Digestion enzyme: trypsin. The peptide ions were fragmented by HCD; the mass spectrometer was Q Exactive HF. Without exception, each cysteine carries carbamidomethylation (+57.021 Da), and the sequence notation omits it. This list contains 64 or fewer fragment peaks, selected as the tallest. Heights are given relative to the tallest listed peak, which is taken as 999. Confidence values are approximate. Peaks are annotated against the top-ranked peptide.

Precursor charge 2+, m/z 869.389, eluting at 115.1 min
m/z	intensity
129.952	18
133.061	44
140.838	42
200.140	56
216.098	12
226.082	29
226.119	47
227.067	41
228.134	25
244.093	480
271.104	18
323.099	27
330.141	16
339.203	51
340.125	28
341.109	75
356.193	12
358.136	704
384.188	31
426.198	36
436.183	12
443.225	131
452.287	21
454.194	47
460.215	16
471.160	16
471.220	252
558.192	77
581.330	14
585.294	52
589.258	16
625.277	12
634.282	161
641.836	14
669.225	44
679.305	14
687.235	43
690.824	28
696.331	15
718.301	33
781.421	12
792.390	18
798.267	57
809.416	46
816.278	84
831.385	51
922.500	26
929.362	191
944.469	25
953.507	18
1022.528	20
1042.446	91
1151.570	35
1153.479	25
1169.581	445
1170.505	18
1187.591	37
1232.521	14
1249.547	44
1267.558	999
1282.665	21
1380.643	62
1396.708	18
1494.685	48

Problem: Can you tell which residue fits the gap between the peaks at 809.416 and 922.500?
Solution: Delta = 113.084; match: leucine or isoleucine (L/I) (residue mass 113.084).

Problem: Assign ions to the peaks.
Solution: internal-NL-CO = 200.140, a2 = 216.098, b2-H2O = 226.082, internal-PQ = 226.119, b2-NH3 = 227.067, internal-NL = 228.134, b2 = 244.093, a3 = 330.141, internal-LPQ = 339.203, b3-H2O = 340.125, b3-NH3 = 341.109, internal-QNL = 356.193, b3 = 358.136, a4 = 443.225, internal-LPQI = 452.287, b4-NH3 = 454.194, y4-H3PO4 = 460.215, y3 = 471.160, b4 = 471.220, y4 = 558.192, internal-PQILE = 581.330, y10-H3PO4 2+ = 585.294, y5-H3PO4 = 589.258, y10-H2O 2+ = 625.277, y10 2+ = 634.282, y11-H3PO4 2+ = 641.836, y5-H2O = 669.225, b6-NH3 = 679.305, y5 = 687.235, y11 2+ = 690.824, b6 = 696.331, y6-H3PO4 = 718.301, a7 = 781.421, b7-NH3 = 792.390, y6-H2O = 798.267, b7 = 809.416, y6 = 816.278, y7-H3PO4 = 831.385, b8 = 922.500, y7 = 929.362, y8-H3PO4 = 944.469, y8 = 1042.446, y9-NH3 = 1153.479, y10-H3PO4 = 1169.581, y9 = 1170.505, y10-H2O = 1249.547, y10 = 1267.558, y11-H3PO4 = 1282.665, y11 = 1380.643, y12-H3PO4 = 1396.708, y12 = 1494.685

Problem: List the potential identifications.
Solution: DQNLPQILEESRS(ph)E, probable

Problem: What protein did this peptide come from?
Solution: Contactin-associated protein 1 (CNTNAP1, P78357), residues 1371 to 1384.

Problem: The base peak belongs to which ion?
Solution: The peak at m/z 1267.558 belongs to y10, i.e. the last 10 residues (PQILEESRSE), charge 1+.